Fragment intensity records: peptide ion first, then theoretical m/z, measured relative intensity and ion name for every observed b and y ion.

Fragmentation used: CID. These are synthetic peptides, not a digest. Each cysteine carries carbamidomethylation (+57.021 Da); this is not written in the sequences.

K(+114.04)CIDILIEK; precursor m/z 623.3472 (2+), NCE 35
276.155:300 (y2),372.689:20 (b5^2+),389.239:330 (y3),403.176:310 (b2),429.231:10 (b6^2+)
485.773:20 (b7^2+),502.324:460 (y4),516.260:350 (b3),550.294:20 (b8^2+),615.408:490 (y5)
631.287:130 (b4),730.435:610 (y6),744.371:310 (b5),843.519:1000 (y7),857.455:410 (b6)
970.539:540 (b7),1003.549:330 (y8),1099.582:230 (b8)

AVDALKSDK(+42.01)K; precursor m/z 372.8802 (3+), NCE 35
171.113:90 (b2),286.140:10 (b3),317.218:30 (y2),416.250:40 (y7^2+),473.764:1000 (y8^2+)
519.277:10 (y4),523.298:60 (y9^2+)

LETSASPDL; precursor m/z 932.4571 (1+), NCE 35
344.182:315 (y3),431.214:522 (y4),502.251:98 (y5),589.283:1000 (y6),686.336:43 (b7)
690.330:500 (y7),801.362:587 (b8),819.373:87 (y8)

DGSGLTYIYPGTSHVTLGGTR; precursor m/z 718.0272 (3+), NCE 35
260.088:20 (b3),317.109:20 (b4),390.210:10 (y4),430.193:110 (b5),503.294:20 (y5)
514.778:20 (y10^2+),531.241:80 (b6),591.815:260 (y12^2+),604.341:50 (y6),673.347:550 (y13^2+)
694.304:90 (b7),703.410:40 (y7),729.889:320 (y14^2+),774.870:10 (b15^2+),807.388:80 (b8)
811.420:620 (y15^2+),840.469:10 (y8),861.944:1000 (y16^2+),918.486:90 (y17^2+),927.501:20 (y9)
938.957:40 (b19^2+),946.997:150 (y18^2+),970.452:50 (b9),990.513:20 (y19^2+),1182.623:30 (y12)

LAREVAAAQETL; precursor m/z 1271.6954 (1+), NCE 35
470.272:30 (b4),569.341:20 (b5),640.378:50 (b6),711.415:60 (b7),782.452:70 (b8)
910.510:120 (b9),1039.553:570 (b10),1087.574:150 (y10),1140.601:130 (b11),1158.611:1000 (y11)